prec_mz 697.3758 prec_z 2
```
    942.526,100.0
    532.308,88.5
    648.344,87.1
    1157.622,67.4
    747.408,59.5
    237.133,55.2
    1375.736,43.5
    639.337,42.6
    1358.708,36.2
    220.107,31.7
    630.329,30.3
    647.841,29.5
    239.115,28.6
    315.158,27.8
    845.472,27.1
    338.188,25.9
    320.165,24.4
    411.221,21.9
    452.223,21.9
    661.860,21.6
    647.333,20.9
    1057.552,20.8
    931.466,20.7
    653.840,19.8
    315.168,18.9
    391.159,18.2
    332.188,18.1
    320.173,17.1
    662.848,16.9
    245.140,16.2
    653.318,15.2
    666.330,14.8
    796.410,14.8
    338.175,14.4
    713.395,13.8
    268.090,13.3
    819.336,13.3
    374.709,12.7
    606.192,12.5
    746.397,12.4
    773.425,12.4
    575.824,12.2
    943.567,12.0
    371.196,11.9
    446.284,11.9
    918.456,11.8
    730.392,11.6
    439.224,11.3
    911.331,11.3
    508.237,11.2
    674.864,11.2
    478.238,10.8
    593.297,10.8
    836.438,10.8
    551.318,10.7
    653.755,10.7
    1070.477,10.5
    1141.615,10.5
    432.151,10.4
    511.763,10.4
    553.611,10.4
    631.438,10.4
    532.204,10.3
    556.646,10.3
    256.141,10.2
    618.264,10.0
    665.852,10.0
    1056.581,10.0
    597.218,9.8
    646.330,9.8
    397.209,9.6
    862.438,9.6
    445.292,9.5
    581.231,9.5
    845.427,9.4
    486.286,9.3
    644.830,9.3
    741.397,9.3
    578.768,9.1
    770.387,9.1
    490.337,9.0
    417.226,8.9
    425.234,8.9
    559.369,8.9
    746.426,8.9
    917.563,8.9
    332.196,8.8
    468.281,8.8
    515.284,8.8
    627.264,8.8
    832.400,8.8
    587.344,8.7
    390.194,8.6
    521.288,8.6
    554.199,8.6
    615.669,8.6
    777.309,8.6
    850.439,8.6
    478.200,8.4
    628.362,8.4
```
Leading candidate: VHTNPVVDSLQGK
P(correct): 0.99
Theoretical neutral mass: 1392.7361 Da
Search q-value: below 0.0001
Protein match: SWI/SNF and RSC complexes subunit ssr1 (ssr1, O13788)
Location: 347-359
Taxon: Schizosaccharomyces pombe
Order taken from the database: S9-L10, Q11-K13
Fragment annotation: [(237.133, "b2"), (239.115, "int HT"), (315.168, "y3-NH3"), (320.173, "b3-H2O"), (332.196, "y3"), (338.188, "b3"), (411.221, "int PVVD"), (452.223, "b4"), (515.284, "y5-NH3"), (532.308, "y5"), (630.329, "b6-H2O"), (639.337, "y12-NH3 2+"), (647.333, "y6"), (647.841, "y12 2+"), (648.344, "b6"), (730.392, "b7-NH3"), (746.397, "y7"), (747.408, "b7"), (845.427, "b8-NH3"), (845.472, "y8"), (862.438, "b8"), (931.466, "b9-H2O"), (942.526, "y9"), (1056.581, "y10"), (1157.622, "y11")]

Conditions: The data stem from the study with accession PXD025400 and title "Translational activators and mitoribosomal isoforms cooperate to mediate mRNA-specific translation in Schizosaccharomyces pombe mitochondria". The sample derives from Schizosaccharomyces pombe 927. Recorded for this sample: material: mitochondria; extract: anti-cMyc immunoprecipitate. Peptides were generated by digestion with trypsin. Measured on timsTOF Pro.